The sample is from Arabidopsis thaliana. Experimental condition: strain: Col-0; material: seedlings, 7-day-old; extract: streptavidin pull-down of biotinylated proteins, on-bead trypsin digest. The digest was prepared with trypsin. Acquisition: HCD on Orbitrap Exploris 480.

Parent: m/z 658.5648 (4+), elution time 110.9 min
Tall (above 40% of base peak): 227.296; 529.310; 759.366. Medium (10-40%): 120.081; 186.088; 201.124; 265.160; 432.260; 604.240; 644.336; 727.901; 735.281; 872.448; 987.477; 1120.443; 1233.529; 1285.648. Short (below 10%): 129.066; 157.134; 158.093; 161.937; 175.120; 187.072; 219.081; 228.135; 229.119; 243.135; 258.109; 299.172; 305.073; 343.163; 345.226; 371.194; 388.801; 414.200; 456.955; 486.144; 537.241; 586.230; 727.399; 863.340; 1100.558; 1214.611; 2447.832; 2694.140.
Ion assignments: 129.066 (internal-AG), 158.093 (y1-NH3+), 175.120 (y1+), 186.088 (internal-GQ), 187.072 (internal-EG), 201.124 (internal-LD-CO), 219.081 (b2+), 228.135 (internal-NL), 229.119 (internal-LD), 243.135 (internal-EL), 258.109 (internal-AGE), 265.160 (y5++), 299.172 (internal-IAN), 343.163 (internal-NLD), 345.226 (y3+), 371.194 (internal-AGEL), 414.200 (internal-ANLD), 432.260 (y4+), 529.310 (y5+), 586.230 (b6-H2O+), 604.240 (b6+), 644.336 (y6+), 735.281 (b7+), 759.366 (y7+), 863.340 (b8+), 872.448 (y8+), 987.477 (y9+), 1100.558 (y10+), 1120.443 (b11+), 1214.611 (y11+), 1233.529 (b12+), 1285.648 (y12+)
What it could be:
* MSEGQAMQAGELIANLDLDDPSAVR: 99%
Modified residues: none; Observed mass: 2630.230 Da